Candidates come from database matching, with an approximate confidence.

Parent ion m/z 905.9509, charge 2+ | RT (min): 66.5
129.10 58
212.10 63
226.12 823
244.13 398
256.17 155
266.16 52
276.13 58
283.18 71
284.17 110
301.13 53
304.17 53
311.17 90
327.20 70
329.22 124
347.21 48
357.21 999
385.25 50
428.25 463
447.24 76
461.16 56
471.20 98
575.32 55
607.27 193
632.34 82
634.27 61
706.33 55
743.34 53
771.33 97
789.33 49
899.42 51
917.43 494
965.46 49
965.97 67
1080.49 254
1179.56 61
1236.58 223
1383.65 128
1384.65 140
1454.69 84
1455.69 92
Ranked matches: {"(carb)-SLLAFGVYPNVC(cam)YHK": 0.99}
Precursor error: +0.0 ppm; Share of listed intensity explained: 89%; Bonds covered: 11 of 14; Protein: ATP-dependent RNA helicase A (DHX9, Q08211); Order not fixed by the main ion series: S1-L2, P9-N10, H14-K15
Peak annotations:
ion	m/z
b(3)	357.21
b(2)-H2O	226.12
y(7)	917.43
b(4)	428.25
b(2)	244.13
y(8)	1080.49
y(10)	1236.58
y(4)	607.27
y(11) isotope	1384.65
y(11)	1383.65
a(3)	329.22
y(2)	284.17
int. PNVC(cam)	471.20
int. PNVC(cam)YH	771.33
y(12) isotope	1455.69
int. PNV	311.17
y(12)	1454.69
b(6)	632.34
y(3)	447.24
int. PN	212.10
y(9)	1179.56
int. PNVC(cam)Y	634.27
int. AFG	276.13
y(1)-H2O	129.10
int. C(cam)YH	461.16
b(5)	575.32
y(5)	706.33
int. YH	301.13
int. FGV	304.17
y(2)-H2O	266.16

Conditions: Sample organism: Homo sapiens. The data were collected using HCD fragmentation.